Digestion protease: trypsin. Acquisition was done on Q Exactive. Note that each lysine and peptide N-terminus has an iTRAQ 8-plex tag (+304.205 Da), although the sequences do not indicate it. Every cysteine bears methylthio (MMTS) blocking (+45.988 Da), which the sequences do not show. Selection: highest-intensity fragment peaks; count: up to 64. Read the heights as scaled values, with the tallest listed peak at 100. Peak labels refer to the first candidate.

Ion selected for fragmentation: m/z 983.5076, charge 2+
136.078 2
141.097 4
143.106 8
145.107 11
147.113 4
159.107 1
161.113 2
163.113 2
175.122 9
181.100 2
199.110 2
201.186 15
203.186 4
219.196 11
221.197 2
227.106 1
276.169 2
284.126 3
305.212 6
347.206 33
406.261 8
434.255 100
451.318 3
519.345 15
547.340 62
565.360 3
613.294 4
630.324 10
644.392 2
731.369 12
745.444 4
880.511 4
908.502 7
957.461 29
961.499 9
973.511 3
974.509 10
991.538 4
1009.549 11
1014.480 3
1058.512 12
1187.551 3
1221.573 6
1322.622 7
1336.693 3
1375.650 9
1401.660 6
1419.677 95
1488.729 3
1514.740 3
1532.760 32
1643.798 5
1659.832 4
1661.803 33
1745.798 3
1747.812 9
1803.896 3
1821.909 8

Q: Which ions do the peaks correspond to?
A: {"175.122": "y1", "276.169": "y2", "347.206": "y3", "630.324": "y6", "731.369": "y7", "957.461": "y9", "1058.512": "y10", "1221.573": "y11", "1322.622": "y12", "1419.677": "y13", "1532.760": "y14", "434.255": "b1", "547.340": "b2", "644.392": "b3", "745.444": "b4", "908.502": "b5", "1009.549": "b6", "1336.693": "b9", "613.294": "y6-17", "1401.660": "y13-18", "1514.740": "y14-18", "991.538": "b6-18", "406.261": "a1", "519.345": "a2", "880.511": "a5", "974.509": "precursor-18^2", "199.110": "int(PT)", "284.126": "int(PAD)", "136.078": "imm Y", "305.212": "intact tag"}

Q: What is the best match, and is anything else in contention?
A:
1) ELPTYTPETPADATR, 99%

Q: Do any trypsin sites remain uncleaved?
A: No, none.

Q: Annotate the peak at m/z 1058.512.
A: The m/z 1058.512 peak is y10, meaning the last 10 residues (TPETPADATR), charge 1+.

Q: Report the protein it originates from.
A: transketolase (LLUT_LOCUS5707, A0AAV1W718, Lupinus luteus), residues 406 to 420.